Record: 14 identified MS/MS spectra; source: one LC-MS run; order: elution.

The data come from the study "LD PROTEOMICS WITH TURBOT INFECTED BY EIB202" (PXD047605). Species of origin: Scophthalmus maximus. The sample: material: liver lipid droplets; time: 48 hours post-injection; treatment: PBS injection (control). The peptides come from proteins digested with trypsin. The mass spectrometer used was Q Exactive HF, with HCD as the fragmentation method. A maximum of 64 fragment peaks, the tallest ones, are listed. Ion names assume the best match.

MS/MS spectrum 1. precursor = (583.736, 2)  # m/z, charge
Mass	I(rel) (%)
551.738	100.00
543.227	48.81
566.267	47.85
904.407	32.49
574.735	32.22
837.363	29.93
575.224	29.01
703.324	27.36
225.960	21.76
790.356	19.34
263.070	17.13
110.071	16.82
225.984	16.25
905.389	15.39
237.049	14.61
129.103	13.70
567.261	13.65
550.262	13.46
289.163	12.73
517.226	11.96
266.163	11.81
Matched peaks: 551.738 [prec-CH4SO++]; 566.267 [y4]; 904.407 [y7]; 574.735 [prec-H2O++]; 575.224 [prec-NH3++]; 703.324 [y5]; 790.356 [y6]; 263.070 [b2]; 110.071 [imm(H)]; 289.163 [y2]; 517.226 [y8-H2O++]
Sequence: DM(ox)NSHNYNR - 99%
Precursor neutral mass: 1165.457 Da

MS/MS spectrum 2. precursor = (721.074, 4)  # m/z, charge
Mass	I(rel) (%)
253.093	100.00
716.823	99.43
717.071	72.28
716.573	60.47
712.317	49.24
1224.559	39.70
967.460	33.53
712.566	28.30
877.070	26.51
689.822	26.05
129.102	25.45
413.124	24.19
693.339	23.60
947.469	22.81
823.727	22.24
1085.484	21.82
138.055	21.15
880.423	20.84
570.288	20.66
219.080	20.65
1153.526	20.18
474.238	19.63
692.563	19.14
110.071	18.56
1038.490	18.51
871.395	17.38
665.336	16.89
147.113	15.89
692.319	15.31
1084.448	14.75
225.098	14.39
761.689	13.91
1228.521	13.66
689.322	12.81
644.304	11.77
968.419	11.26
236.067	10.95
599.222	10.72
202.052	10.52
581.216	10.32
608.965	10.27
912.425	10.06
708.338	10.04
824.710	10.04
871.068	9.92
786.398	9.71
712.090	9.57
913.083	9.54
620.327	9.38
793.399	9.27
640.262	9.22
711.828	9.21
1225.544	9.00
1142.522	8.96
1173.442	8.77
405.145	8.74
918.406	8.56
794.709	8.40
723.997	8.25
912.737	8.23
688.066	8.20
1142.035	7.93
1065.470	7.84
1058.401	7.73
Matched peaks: 253.093 [b2]; 716.823 [prec-NH3++++]; 717.071 [prec-NH3++++ M+1]; 716.573 [prec-H2O++++]; 712.317 [b6]; 877.070 [y24+++]; 129.102 [y1-H2O]; 413.124 [b3]; 947.469 [y9]; 823.727 [y23+++]; 1085.484 [y20++]; 570.288 [y16+++]; 474.238 [y9++]; 110.071 [imm(H)]; 147.113 [y1]; 692.319 [y25++++]; 225.098 [a2]; 761.689 [y21+++]; 644.304 [y12++]; 599.222 [b5]; 581.216 [b5-H2O]; 786.398 [y15++]; 620.327 [y6]; 1173.442 [b10]; 794.709 [y22+++]; 723.997 [y20+++]; 1142.035 [y21++]; 1058.401 [b9]
Sequence: DHC(cam)SVIC(cam)ADDHGVKPENPETHAAGHK - 90%
Protein's organism: Scophthalmus maximus | Precursor neutral mass: 2880.267 Da
Further peaks fit a co-eluting peptide: AM(ox)ADASSQGNYGVR, charge 2, m/z 721.82; its peaks: 219.080 [b2]; 405.145 [b4]; 665.336 [y6]; 793.399 [y7]; 880.423 [y8]; 967.460 [y9]; 1038.490 [y10]; 1153.526 [y11]; 1224.559 [y12]

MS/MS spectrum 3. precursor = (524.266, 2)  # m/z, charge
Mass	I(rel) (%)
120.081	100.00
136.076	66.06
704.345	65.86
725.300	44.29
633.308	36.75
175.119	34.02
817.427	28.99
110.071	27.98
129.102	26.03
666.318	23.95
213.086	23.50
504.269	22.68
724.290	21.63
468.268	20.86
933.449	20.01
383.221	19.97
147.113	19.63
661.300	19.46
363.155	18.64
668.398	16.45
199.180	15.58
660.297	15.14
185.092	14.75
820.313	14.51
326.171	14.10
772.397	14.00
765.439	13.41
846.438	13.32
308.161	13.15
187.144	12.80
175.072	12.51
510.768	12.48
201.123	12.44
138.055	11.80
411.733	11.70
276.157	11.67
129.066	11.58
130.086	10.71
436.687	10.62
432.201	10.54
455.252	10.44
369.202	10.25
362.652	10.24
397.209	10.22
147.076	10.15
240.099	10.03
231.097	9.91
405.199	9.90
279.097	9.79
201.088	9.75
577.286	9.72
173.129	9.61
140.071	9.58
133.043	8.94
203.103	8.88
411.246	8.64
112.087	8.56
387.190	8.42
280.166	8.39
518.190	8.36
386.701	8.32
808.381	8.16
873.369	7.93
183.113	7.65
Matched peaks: 704.345 [y6]; 633.308 [y5]; 817.427 [y7]; 129.102 [y1-H2O]; 213.086 [b2-H2O]; 504.269 [y4]; 147.113 [y1]; 326.171 [b3-H2O]; 276.157 [y2]; 130.086 [y1-NH3]; 397.209 [b4-H2O]; 231.097 [b2]; 405.199 [y3]; 203.103 [a2]; 387.190 [y3-H2O]
Sequence: ETLAEVEEK - 99%
Precursor neutral mass: 1046.517 Da

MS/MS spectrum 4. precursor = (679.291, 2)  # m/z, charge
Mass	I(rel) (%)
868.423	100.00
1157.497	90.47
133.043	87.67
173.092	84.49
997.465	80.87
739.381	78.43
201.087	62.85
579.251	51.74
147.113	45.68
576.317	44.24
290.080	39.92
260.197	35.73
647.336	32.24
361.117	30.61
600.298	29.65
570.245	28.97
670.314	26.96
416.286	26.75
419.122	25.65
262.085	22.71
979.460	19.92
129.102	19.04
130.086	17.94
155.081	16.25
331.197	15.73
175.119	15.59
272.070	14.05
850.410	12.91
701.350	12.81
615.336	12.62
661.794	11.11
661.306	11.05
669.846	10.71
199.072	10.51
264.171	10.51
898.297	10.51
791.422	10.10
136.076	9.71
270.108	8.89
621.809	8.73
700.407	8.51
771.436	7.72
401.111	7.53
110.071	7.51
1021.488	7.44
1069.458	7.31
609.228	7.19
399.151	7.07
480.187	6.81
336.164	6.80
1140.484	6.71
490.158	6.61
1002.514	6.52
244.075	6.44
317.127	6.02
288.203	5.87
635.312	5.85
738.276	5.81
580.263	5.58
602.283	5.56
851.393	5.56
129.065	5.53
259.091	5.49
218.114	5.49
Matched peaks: 868.423 [y7]; 1157.497 [y9]; 133.043 [imm(C(cam))]; 173.092 [a2]; 997.465 [y8]; 739.381 [y6]; 201.087 [b2]; 579.251 [y9++]; 147.113 [y1]; 576.317 [y5]; 290.080 [internal-EC(cam)]; 260.197 [y2]; 361.117 [b3]; 570.245 [y9-H2O++]; 416.286 [y4]; 419.122 [internal-EC(cam)E]; 262.085 [internal-EC(cam)-CO]; 979.460 [y8-H2O]; 129.102 [y1-H2O]; 130.086 [y1-NH3]; 272.070 [internal-EC(cam)-H2O]; 850.410 [y7-H2O]; 136.076 [imm(Y)]; 401.111 [internal-EC(cam)E-H2O]; 490.158 [b4]; 317.127 [internal-C(cam)GV]; 851.393 [y7-NH3]; 259.091 [internal-EE]
Sequence: AEC(cam)EEYC(cam)GVIK - 99%
Precursor neutral mass: 1356.567 Da

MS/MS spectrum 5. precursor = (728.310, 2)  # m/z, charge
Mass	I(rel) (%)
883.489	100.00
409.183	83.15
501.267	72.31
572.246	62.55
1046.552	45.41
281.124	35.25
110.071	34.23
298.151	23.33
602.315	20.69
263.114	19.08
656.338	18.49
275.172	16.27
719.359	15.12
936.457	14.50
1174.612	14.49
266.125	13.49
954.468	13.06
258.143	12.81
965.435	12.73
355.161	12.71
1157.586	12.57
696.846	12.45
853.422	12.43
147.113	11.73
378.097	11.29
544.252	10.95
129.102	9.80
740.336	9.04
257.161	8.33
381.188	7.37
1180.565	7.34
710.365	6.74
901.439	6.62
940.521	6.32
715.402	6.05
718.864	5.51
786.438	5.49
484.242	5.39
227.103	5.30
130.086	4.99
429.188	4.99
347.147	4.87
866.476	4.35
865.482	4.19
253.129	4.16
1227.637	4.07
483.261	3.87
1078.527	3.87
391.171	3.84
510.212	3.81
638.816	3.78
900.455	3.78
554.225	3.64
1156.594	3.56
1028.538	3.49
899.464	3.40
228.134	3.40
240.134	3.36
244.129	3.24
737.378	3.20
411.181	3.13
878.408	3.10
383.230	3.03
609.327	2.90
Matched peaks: 602.315 [y5]; 965.435 [y8]; 378.097 [b3]; 901.439 [y8-CH4SO]; 1078.527 [y9]; 878.408 [y7]
Sequence: DDM(ox)ISEM(ox)LNEAR - 90%
Precursor neutral mass: 1454.605 Da

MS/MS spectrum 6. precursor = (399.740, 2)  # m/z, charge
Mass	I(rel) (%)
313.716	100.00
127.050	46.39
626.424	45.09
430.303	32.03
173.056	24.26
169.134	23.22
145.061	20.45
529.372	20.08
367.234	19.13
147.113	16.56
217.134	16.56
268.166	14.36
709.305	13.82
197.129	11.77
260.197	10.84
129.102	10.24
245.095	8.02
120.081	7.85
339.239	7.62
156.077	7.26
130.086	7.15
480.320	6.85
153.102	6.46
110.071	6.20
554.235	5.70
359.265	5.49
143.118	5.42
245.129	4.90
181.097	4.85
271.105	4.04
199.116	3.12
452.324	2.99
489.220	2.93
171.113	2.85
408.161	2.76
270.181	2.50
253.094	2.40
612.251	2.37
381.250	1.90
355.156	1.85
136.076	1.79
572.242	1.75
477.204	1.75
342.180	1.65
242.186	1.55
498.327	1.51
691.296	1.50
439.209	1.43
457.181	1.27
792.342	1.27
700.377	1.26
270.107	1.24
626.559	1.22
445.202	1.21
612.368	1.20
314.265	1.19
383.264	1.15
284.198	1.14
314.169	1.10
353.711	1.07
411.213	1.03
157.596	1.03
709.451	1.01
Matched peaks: 313.716 [y6++]; 626.424 [y6]; 430.303 [y4]; 173.056 [b2]; 169.134 [internal-PV-CO]; 145.061 [a2]; 529.372 [y5]; 367.234 [internal-PVAV]; 147.113 [y1]; 268.166 [internal-PVA]; 197.129 [internal-PV]; 260.197 [y2]; 129.102 [y1-H2O]; 130.086 [y1-NH3]; 480.320 [internal-PVAVL]; 359.265 [y3]; 143.118 [internal-VA-CO]; 171.113 [internal-VA]; 270.181 [internal-VAV]; 242.186 [y2-H2O]; 270.107 [b3]; 383.264 [internal-VAVL]; 284.198 [internal-AVL]
Sequence: GDPVAVLK - 99%
Precursor neutral mass: 797.465 Da

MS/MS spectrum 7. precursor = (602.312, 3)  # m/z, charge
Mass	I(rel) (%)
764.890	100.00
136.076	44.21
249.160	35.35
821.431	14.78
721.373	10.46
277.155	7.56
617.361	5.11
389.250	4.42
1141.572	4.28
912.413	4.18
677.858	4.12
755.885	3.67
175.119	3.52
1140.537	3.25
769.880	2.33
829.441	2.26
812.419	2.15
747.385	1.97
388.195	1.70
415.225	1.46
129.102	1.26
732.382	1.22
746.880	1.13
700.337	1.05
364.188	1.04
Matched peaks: 764.890 [y14++]; 136.076 [imm(Y)]; 249.160 [a2]; 821.431 [y15++]; 721.373 [y13++]; 277.155 [b2]; 617.361 [y5]; 389.250 [y3]; 677.858 [y12++]; 755.885 [y14-H2O++]; 175.119 [y1]; 829.441 [y7]; 812.419 [y7-NH3]; 388.195 [internal-SSGR]; 415.225 [y7++]; 732.382 [y6]; 364.188 [b3]
Sequence: YLSSGRPQSPDIDTLR - 99%
Precursor neutral mass: 1803.914 Da

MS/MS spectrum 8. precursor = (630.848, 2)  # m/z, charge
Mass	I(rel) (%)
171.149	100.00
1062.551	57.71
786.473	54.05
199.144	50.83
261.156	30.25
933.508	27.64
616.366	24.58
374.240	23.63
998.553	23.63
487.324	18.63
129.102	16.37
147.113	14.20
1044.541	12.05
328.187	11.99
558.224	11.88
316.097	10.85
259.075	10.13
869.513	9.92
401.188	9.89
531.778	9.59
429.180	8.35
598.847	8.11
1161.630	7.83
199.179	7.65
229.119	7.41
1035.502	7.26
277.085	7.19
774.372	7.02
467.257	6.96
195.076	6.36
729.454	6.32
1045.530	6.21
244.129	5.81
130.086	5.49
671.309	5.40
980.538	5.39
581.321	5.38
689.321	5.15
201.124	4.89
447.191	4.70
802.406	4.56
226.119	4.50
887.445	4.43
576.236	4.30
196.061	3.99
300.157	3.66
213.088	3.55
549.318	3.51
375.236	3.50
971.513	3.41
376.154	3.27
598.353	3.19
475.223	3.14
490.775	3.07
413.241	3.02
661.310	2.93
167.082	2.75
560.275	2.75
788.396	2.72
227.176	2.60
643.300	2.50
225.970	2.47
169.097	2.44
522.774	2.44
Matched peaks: 171.149 [a2]; 1062.551 [y9]; 786.473 [y7]; 199.144 [b2]; 261.156 [y2]; 933.508 [y8]; 616.366 [y5]; 374.240 [y3]; 998.553 [y9-CH4SO]; 487.324 [y4]; 129.102 [y1-H2O]; 147.113 [y1]; 1044.541 [y9-H2O]; 328.187 [b3]; 259.075 [internal-EM(ox)-H2O]; 869.513 [y8-CH4SO]; 531.778 [y9++]; 598.847 [prec-CH4SO++]; 1161.630 [y10]; 199.179 [internal-IL-CO]; 229.119 [internal-VE]; 277.085 [internal-EM(ox)]; 774.372 [b7]; 467.257 [y8++]; 729.454 [y6]; 1045.530 [y9-NH3]; 244.129 [y2-NH3]; 130.086 [y1-NH3]; 201.124 [internal-VE-CO]; 447.191 [internal-EM(ox)GL]; 300.157 [internal-GLE]; 376.154 [internal-VEM(ox)]; 598.353 [y5-H2O]; 475.223 [b4]; 413.241 [internal-GLEI]; 227.176 [internal-IL]; 522.774 [y9-H2O++]
Sequence: VVEM(ox)GLEILNK - 99%
Precursor neutral mass: 1259.681 Da

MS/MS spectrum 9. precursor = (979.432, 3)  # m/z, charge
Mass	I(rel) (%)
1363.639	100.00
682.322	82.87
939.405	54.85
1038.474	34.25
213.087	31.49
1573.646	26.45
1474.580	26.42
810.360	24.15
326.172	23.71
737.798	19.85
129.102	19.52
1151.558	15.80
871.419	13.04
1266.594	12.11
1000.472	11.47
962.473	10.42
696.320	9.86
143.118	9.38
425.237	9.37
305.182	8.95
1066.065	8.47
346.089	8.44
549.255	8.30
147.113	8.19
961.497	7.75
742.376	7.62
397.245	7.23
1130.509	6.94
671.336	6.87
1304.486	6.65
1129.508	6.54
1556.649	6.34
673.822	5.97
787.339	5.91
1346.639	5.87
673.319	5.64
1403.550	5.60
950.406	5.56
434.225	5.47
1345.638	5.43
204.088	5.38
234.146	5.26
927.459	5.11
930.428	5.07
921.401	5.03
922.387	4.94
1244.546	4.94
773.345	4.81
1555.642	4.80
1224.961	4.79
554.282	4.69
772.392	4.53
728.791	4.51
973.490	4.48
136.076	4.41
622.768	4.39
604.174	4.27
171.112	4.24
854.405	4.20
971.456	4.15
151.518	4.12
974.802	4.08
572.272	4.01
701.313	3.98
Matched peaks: 1363.639 [y12]; 682.322 [y12++]; 939.405 [y8]; 1038.474 [y9]; 213.087 [internal-PD]; 1573.646 [b14]; 1474.580 [b13]; 810.360 [y7]; 326.172 [internal-PDL]; 737.798 [b13++]; 129.102 [y1-H2O]; 1151.558 [y10]; 871.419 [b8]; 1266.594 [y11]; 1000.472 [b9]; 696.320 [y6]; 143.118 [a2]; 425.237 [internal-VPDL]; 305.182 [y3]; 346.089 [internal-DDD]; 549.255 [y5]; 147.113 [y1]; 742.376 [b7]; 1130.509 [b10 M+1]; 671.336 [b6]; 1129.508 [b10]; 1556.649 [b14-NH3]; 673.822 [y12-NH3++]; 787.339 [b14++]; 1346.639 [y12-H2O M+1]; 673.319 [y12-H2O++]; 434.225 [y4]; 1345.638 [y12-H2O]; 234.146 [y2]; 921.401 [y8-H2O]; 922.387 [y8-NH3]; 1244.546 [b11]; 1555.642 [b14-H2O]; 554.282 [internal-PDLVE]; 728.791 [b13-H2O++]; 622.768 [b11++]; 171.112 [b2]; 854.405 [b8-NH3]
Sequence: AVKEENAEEEDDDVPDLVENFDEASK - 99%
Precursor neutral mass: 2935.274 Da

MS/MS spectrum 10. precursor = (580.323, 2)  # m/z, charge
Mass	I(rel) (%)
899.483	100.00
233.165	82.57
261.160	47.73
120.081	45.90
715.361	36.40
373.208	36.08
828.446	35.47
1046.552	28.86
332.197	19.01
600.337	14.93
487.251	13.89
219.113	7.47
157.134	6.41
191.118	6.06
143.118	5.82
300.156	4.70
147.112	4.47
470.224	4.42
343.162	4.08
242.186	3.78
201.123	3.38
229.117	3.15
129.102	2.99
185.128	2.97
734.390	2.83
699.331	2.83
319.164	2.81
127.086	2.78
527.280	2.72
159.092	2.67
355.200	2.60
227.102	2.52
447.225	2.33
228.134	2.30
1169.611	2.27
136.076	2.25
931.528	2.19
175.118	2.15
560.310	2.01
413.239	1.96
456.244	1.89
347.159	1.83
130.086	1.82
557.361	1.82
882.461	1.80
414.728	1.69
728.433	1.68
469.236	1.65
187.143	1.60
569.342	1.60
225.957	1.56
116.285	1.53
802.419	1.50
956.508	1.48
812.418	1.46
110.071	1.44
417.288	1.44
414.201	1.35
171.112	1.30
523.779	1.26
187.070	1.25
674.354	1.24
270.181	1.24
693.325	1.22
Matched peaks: 899.483 [y8]; 233.165 [a2]; 261.160 [b2]; 120.081 [imm(F)]; 715.361 [y6]; 373.208 [y3]; 828.446 [y7]; 1046.552 [y9]; 332.197 [b3]; 600.337 [y5]; 487.251 [y4]; 219.113 [internal-FA]; 157.134 [internal-AI-CO]; 191.118 [internal-FA-CO]; 300.156 [internal-AID]; 147.112 [y1]; 470.224 [y4-NH3]; 343.162 [internal-DIN]; 201.123 [internal-ID-CO]; 229.117 [internal-ID]; 129.102 [y1-H2O]; 185.128 [internal-AI]; 355.200 [y3-H2O]; 227.102 [internal-PE]; 447.225 [internal-FAID]; 228.134 [internal-IN]; 560.310 [b5]; 413.239 [internal-AIDI]; 456.244 [internal-IDIN]; 130.086 [y1-NH3]; 882.461 [y8-NH3]; 414.728 [y7++]; 469.236 [y4-H2O]; 523.779 [y9++]
Sequence: IFAIDINPEK - 99%
Precursor neutral mass: 1158.631 Da

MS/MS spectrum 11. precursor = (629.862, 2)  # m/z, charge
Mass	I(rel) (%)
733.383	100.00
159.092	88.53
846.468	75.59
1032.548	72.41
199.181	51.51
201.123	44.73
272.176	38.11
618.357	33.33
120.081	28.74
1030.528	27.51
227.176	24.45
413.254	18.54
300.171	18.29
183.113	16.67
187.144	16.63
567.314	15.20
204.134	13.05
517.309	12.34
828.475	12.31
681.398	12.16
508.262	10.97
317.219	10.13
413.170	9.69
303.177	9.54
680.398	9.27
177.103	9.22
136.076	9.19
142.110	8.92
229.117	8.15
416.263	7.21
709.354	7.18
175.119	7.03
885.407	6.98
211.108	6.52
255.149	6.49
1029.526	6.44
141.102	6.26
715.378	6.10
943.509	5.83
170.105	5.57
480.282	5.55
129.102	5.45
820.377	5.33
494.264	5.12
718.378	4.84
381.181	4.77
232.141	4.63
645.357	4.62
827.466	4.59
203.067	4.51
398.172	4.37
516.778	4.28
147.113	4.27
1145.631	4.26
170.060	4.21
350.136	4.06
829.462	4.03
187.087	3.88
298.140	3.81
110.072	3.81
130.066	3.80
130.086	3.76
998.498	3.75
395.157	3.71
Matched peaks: 733.383 [y7]; 159.092 [imm(W)]; 846.468 [y8]; 1032.548 [y9]; 199.181 [a2]; 201.123 [internal-ID-CO]; 272.176 [internal-LW-CO]; 618.357 [y6]; 227.176 [b2]; 413.254 [b3]; 300.171 [internal-LW]; 517.309 [y5]; 508.262 [y9-NH3++]; 303.177 [y3]; 229.117 [internal-ID]; 416.263 [y4]; 175.119 [y1]; 715.378 [y7-H2O]; 232.141 [y2]; 516.778 [y9++]; 1145.631 [y10]
Sequence: LLWIDTTIAGR - 99%
Precursor neutral mass: 1257.709 Da

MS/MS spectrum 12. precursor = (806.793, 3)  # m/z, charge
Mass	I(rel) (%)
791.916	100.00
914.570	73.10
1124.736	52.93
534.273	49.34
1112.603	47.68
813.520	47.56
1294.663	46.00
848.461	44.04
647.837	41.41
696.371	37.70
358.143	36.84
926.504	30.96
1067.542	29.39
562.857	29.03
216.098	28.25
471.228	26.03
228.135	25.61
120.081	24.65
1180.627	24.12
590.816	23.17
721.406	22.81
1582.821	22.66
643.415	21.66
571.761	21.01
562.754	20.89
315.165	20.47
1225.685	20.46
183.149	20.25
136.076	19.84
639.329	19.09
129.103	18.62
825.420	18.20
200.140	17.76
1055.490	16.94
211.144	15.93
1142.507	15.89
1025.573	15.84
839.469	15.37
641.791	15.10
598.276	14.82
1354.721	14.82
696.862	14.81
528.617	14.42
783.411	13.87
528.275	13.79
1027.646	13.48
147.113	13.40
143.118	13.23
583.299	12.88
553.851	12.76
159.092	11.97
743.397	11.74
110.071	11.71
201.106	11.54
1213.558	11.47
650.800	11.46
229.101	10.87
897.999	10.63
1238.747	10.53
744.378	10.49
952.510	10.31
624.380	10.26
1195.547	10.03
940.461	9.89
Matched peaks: 914.570 [y9]; 534.273 [b9++]; 813.520 [y8]; 1294.663 [b11]; 647.837 [b11++]; 696.371 [b12++]; 1067.542 [b9]; 562.857 [y11++]; 1180.627 [b10]; 590.816 [b10++]; 643.415 [y6]; 639.329 [b11-NH3++]; 129.103 [y1-H2O]; 200.140 [y2-H2O]; 1027.646 [y10]; 147.113 [y1]; 553.851 [y11-H2O++]; 110.071 [imm(H)]; 1238.747 [y12]; 952.510 [b8]
Sequence: KELHETTIDINPLTGIILQAAK - 90%
Precursor neutral mass: 2417.357 Da
Further peaks fit a co-eluting peptide: NLAHFLEDDSASQVLPMEISVSNTHINLK, charge 4, m/z 806.41; its peaks: 228.135 [b2]; 583.299 [b5]; 624.380 [y5]; 926.504 [y8]; 940.461 [b8]; 1025.573 [y9]; 1112.603 [y10]; 1142.507 [b10]; 1213.558 [b11]; 1225.685 [y11]; 1582.821 [y14]

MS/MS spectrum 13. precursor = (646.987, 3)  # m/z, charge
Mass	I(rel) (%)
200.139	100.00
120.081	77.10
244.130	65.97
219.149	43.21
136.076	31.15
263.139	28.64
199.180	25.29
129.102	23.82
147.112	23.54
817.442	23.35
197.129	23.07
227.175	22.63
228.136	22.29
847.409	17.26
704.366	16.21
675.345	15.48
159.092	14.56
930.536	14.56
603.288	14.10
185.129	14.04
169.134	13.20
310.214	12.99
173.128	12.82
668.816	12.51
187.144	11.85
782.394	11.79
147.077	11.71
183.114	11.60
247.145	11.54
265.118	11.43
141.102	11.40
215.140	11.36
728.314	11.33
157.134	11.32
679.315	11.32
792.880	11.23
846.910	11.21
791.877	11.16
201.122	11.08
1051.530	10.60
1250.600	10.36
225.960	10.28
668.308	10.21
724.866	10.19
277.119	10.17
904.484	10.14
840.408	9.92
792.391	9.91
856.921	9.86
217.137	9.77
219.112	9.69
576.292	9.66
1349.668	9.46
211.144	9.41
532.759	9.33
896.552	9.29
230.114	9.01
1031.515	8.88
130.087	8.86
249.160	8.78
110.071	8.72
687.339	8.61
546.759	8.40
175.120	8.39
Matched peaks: 120.081 [imm(F)]; 219.149 [a2]; 129.102 [y1-H2O]; 147.112 [y1]; 847.409 [y14++ M+1]; 675.345 [y11++]; 782.394 [y13++]; 247.145 [b2]; 846.910 [y14++]; 1250.600 [y10]; 724.866 [y12++]; 1349.668 [y11]; 130.087 [y1-NH3]; 110.071 [imm(H)]
Sequence: VFEDVVEDFHSLDFIK - 90%
Protein's organism: Scophthalmus maximus | Precursor neutral mass: 1937.939 Da

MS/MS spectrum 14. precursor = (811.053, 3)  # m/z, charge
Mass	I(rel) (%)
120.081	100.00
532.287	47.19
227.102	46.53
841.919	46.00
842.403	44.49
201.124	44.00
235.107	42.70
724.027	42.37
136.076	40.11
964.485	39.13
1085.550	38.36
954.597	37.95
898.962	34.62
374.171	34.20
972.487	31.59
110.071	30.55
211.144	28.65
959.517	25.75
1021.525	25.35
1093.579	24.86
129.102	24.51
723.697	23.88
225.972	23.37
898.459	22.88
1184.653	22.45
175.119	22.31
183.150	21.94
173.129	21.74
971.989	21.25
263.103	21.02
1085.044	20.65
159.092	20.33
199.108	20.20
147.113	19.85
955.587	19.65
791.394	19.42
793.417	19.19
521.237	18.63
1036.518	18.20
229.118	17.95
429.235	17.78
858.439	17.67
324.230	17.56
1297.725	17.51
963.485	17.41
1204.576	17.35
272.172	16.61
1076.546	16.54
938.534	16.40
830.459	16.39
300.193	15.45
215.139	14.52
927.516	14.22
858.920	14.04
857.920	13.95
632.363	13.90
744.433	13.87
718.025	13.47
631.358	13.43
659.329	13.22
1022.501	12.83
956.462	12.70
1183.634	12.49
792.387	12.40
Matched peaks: 120.081 [imm(F)]; 841.919 [y14++]; 235.107 [a2]; 724.027 [y18+++ M+1]; 136.076 [imm(Y)]; 1085.550 [y18++ M+1]; 898.962 [y15++ M+1]; 374.171 [internal-FPE]; 972.487 [y16++ M+1]; 110.071 [imm(H)]; 723.697 [y18+++]; 898.459 [y15++]; 175.119 [y1]; 971.989 [y16++]; 263.103 [b2]; 1085.044 [y18++]; 791.394 [y13++]; 1036.518 [y17++]; 963.485 [y16-NH3++]; 1204.576 [y10]; 1076.546 [y18-NH3++]; 659.329 [y11++]
Sequence: DFPEFITTYLNQDHTFLSSR - 90%
Precursor neutral mass: 2430.137 Da